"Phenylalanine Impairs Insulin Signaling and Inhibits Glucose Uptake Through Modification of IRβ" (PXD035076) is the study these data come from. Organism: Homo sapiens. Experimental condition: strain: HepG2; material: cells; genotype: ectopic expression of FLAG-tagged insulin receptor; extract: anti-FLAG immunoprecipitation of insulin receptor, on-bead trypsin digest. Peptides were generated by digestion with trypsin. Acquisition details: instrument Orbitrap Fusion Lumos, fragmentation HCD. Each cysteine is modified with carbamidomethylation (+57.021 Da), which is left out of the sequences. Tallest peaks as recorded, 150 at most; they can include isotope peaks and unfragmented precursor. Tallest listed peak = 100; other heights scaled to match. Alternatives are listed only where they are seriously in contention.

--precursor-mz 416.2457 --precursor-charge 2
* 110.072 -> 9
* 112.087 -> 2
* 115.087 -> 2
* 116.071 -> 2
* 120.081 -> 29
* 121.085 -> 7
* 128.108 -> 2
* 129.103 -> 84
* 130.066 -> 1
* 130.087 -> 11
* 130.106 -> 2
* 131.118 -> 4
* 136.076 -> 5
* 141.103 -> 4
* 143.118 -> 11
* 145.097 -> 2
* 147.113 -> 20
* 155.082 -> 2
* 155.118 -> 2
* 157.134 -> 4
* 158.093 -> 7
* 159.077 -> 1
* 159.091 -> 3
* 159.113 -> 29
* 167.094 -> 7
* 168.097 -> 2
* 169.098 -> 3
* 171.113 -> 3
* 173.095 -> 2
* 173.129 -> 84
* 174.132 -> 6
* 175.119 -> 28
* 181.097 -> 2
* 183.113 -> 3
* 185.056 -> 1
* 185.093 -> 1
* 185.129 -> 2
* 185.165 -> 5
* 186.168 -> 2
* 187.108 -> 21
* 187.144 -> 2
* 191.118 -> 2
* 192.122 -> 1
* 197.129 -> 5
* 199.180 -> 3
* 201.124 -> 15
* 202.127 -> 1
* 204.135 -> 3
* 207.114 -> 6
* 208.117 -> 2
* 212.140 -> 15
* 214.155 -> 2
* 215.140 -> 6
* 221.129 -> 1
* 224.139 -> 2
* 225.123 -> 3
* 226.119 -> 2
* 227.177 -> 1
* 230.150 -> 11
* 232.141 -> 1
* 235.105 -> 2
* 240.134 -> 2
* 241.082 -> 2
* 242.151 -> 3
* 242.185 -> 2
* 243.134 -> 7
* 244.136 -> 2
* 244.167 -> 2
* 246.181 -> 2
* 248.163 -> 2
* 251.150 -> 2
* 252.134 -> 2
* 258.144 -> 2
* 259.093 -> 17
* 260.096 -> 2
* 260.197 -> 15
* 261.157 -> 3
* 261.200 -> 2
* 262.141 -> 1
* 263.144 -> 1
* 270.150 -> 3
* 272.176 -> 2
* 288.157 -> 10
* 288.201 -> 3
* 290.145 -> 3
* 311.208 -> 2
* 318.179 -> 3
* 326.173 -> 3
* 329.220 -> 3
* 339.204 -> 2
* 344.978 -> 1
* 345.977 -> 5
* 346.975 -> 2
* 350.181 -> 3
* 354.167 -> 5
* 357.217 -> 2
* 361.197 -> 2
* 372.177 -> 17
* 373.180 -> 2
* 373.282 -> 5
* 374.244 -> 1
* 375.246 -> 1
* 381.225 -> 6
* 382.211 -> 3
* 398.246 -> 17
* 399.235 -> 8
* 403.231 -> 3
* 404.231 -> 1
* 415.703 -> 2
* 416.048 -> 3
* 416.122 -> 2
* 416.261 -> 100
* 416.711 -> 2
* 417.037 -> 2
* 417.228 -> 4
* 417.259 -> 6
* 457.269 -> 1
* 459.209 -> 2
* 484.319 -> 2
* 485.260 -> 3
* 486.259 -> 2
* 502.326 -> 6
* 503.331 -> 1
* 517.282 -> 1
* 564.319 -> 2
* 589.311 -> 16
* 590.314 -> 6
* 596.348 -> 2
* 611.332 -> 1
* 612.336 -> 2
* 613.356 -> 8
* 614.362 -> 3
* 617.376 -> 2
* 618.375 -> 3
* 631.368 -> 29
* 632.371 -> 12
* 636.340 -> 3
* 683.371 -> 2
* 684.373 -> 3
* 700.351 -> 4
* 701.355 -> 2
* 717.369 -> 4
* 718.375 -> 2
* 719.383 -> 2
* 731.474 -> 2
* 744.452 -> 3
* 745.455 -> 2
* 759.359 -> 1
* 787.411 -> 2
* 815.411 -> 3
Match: SLEEILK
Estimated probability: 50%
Other contenders: SLEELIK - 50%
Mass alone cannot separate the I and L versions.
Fragment ions (best match): 173.129 = a_2, 129.103 = y_1-H2O, 631.368 = y_5, 147.113 = y_1, 372.177 = internal-LEE, 201.124 = b_2, 260.197 = y_2, 632.371 = y_5 iso1, 130.087 = y_1-NH3, 613.356 = y_5-H2O, 502.326 = y_4, 174.132 = a_2 iso1, 354.167 = internal-LEE-H2O, 373.282 = y_3, 744.452 = y_6, 614.362 = y_5-H2O iso1, 183.113 = b_2-H2O, 485.260 = internal-LEEI, 373.180 = internal-LEE iso1, 130.106 = y_1-H2O iso1, 261.200 = y_2 iso1, 242.185 = y_2-H2O, 459.209 = b_4, 745.455 = y_6 iso1, 486.259 = internal-LEEI iso1, 484.319 = y_4-H2O, 202.127 = b_2 iso1, 503.331 = y_4 iso1